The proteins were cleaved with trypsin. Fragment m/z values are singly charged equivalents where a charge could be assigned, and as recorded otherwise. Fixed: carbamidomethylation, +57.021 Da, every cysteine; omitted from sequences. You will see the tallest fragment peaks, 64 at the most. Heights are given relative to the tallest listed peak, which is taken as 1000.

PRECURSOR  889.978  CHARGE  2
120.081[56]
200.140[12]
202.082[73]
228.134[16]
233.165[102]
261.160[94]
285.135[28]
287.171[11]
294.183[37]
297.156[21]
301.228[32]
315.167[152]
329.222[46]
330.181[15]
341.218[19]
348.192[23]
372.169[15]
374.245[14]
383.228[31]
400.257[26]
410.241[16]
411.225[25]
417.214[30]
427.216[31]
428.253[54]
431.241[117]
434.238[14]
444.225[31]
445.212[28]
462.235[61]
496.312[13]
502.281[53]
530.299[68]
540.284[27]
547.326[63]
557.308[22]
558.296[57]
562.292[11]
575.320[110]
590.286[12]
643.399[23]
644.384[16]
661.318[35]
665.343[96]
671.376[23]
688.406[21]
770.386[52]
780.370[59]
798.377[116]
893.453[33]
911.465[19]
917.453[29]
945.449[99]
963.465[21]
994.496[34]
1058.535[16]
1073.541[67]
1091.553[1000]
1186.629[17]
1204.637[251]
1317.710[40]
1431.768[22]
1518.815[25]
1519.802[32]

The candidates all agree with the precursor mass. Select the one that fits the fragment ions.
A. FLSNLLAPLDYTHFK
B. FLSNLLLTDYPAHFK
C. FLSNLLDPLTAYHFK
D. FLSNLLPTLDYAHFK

FLSNLLPTLDYAHFK, choice D. b and y ions matched: 12 for A, 13 for B, 13 for C and 16 for D.

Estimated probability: 99%
Labelled peaks:
imm(F)	120.081
int(NL-CO)	200.140
int(SN)	202.082
int(NL)	228.134
a2	233.165
b2	261.160
int(HF)	285.135
y2	294.183
int(LSN-H2O)	297.156
int(LSN)	315.167
b3-H2O	330.181
int(NLL)	341.218
b3	348.192
int(YAH)	372.169
int(LSNL)	428.253
y3	431.241
a4	434.238
b4-H2O	444.225
b4-NH3	445.212
b4	462.235
y4	502.281
a5	547.326
b5-H2O	557.308
b5-NH3	558.296
b5	575.320
int(PTLDY)	590.286
int(PTLDYA)	661.318
y5	665.343
b6-NH3	671.376
b6	688.406
y6	780.370
y7	893.453
y8	994.496
y9-H2O	1073.541
y9	1091.553
y10-H2O	1186.629
y10	1204.637
y11	1317.710
y12	1431.768